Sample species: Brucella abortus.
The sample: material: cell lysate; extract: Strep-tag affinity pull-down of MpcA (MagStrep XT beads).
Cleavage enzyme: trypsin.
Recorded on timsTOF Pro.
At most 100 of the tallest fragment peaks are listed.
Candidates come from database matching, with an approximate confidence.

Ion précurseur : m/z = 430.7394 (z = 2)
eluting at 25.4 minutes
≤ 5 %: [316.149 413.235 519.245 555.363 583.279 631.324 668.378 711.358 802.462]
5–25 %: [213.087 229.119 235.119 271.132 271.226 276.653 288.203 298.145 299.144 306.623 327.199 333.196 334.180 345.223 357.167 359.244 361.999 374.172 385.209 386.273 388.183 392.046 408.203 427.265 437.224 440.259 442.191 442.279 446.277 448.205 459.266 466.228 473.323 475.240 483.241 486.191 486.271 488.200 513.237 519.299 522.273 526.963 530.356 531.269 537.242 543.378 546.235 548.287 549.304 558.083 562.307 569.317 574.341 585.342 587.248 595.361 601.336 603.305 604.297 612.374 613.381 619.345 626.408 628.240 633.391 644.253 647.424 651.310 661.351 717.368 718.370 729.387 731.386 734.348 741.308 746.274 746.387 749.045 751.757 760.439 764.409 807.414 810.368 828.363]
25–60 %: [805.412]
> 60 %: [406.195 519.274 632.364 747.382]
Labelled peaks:
406.195,y4
519.274,y5
632.364,y6
229.119,b2
388.183,y4-18
729.387,y7-18
316.149,int. ISD
Ranking: {"LDLISDGK": "very likely, 95%"}
Modifications: none | Formula: C37H65N9O14 | Calculated monoisotopic mass: 859.4651 Da | Precursor mass error: -1.0 ppm | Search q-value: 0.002 | Source protein: DNA topoisomerase 1 (topA, Q578A3) | Location: 544-551